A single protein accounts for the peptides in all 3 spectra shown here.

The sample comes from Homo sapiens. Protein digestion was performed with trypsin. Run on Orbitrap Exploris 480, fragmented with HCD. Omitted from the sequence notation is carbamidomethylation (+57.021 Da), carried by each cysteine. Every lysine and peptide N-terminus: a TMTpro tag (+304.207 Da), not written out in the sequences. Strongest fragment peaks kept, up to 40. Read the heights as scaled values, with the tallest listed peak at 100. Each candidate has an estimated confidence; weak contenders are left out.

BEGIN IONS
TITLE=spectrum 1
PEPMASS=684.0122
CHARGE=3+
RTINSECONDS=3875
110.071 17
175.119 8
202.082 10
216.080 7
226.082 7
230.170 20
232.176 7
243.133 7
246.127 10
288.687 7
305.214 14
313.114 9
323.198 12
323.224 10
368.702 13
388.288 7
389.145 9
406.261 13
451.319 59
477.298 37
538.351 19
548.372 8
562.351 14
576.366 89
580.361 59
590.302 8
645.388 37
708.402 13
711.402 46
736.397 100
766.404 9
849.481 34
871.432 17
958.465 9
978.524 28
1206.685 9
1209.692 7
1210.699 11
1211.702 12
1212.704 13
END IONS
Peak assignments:
m/z 202.082: int(NS)
m/z 243.133: int(IE)
m/z 305.214: tag ion
m/z 406.261: b1
m/z 451.319: y1
m/z 477.298: b2
m/z 548.372: a3
m/z 562.351: y2-H2O
m/z 576.366: b3
m/z 580.361: y2
m/z 708.402: a4
m/z 711.402: y3
m/z 736.397: b4
m/z 849.481: b5
m/z 871.432: y4
m/z 958.465: y5
m/z 978.524: b6
Interpretation: TAVCIENSCMEK
Assignment confidence: 99%

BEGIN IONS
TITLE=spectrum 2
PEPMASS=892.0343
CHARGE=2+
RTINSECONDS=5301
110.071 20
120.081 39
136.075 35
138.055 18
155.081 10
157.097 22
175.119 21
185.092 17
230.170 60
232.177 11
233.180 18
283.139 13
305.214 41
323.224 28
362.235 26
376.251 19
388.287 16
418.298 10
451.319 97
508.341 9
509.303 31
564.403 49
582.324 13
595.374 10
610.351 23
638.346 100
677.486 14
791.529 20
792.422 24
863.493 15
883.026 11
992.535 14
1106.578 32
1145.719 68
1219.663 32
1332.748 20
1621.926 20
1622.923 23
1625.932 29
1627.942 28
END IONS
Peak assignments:
m/z 120.081: F immonium
m/z 155.081: int(PG)
m/z 157.097: int(GV)
m/z 305.214: tag ion
m/z 362.235: b1
m/z 451.319: y1
m/z 509.303: b2
m/z 564.403: y2
m/z 582.324: int(PGVTNI)
m/z 610.351: a3
m/z 638.346: b3
m/z 677.486: y3
m/z 791.529: y4
m/z 792.422: b5
m/z 883.026: prec-H2O++
m/z 992.535: b7
m/z 1106.578: b8
m/z 1145.719: y8
m/z 1219.663: b9
m/z 1332.748: b10
Interpretation: GFEPGVTNILK
Assignment confidence: 99%

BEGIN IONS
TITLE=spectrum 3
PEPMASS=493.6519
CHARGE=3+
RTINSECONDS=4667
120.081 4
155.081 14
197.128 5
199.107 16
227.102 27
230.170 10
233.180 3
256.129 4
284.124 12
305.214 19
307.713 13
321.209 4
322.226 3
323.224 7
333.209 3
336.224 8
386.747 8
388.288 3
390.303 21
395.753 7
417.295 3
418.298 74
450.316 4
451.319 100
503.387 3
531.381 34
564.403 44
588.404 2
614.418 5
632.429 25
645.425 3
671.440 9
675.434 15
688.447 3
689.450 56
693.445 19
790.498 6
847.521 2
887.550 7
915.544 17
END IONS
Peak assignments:
m/z 155.081: int(GP)
m/z 199.107: int(PE-CO)
m/z 227.102: int(PE)
m/z 256.129: int(TGP)
m/z 284.124: int(GPE)
m/z 305.214: tag ion
m/z 386.747: y4-H2O++
m/z 390.303: a1
m/z 395.753: y4++
m/z 418.298: b1
m/z 451.319: y1
m/z 503.387: a2
m/z 531.381: b2
m/z 564.403: y2
m/z 614.418: b3-H2O
m/z 632.429: b3
m/z 671.440: b4-H2O
m/z 675.434: y3-H2O
m/z 689.450: b4
m/z 693.445: y3
m/z 790.498: y4
m/z 847.521: y5
m/z 887.550: a6
m/z 915.544: b6
Interpretation: IITGPEIK
Assignment confidence: 99%

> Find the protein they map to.
Periostin (POSTN, Q15063).

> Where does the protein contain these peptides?
TAVCIENSCMEK (464-475), GFEPGVTNILK (576-586), IITGPEIK (754-761).

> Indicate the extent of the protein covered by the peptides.
Of 836 residues, they cover 31 (4%).